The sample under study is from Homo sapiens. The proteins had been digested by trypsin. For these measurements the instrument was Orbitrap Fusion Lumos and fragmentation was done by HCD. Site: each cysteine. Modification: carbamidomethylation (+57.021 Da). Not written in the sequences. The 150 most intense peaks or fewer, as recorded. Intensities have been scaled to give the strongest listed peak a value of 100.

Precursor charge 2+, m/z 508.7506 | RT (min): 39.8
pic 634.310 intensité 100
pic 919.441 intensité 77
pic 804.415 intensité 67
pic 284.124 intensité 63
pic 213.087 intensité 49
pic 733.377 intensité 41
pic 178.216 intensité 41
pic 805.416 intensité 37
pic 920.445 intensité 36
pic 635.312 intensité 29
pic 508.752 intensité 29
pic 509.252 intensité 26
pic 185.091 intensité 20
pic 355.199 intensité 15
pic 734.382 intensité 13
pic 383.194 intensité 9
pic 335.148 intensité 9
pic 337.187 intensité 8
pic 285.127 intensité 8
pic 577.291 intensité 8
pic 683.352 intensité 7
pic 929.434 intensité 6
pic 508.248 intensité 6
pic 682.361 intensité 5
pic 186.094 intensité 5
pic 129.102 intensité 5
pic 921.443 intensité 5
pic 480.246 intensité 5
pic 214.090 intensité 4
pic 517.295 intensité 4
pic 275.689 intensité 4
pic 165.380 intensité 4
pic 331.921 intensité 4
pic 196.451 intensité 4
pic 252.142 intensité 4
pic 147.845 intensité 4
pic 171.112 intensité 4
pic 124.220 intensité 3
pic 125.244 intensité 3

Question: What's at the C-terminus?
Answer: R (arginine).

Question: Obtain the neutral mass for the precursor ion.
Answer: (m/z − 1.00728) × 2 = 1015.487 Da.

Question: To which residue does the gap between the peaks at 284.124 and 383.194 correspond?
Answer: The difference is 99.070, which corresponds to valine (V), residue mass 99.068.

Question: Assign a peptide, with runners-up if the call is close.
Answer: PDAVGK(+114.04)CR (prob. 99%)

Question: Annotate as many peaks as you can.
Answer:
171.11: internal-AV
185.09: a_2
186.09: a_2 M+1
213.09: b_2
214.09: b_2 M+1
284.12: b_3
285.13: b_3 M+1
335.15: y_2
355.20: a_4
383.19: b_4
508.75: prec++
509.25: prec++ M+1
577.29: y_3
634.31: y_4
635.31: y_4 M+1
682.36: b_6
733.38: y_5
734.38: y_5 M+1
804.42: y_6
805.42: y_6 M+1
919.44: y_7
920.45: y_7 M+1
921.44: y_7 M+2

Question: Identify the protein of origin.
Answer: Sodium/potassium-transporting ATPase subunit alpha-1 (ATP1A1, P05023), residues 600 to 607; it is shared, with other genes numbering 2.

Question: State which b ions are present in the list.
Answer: b2, b3, b4 and b6.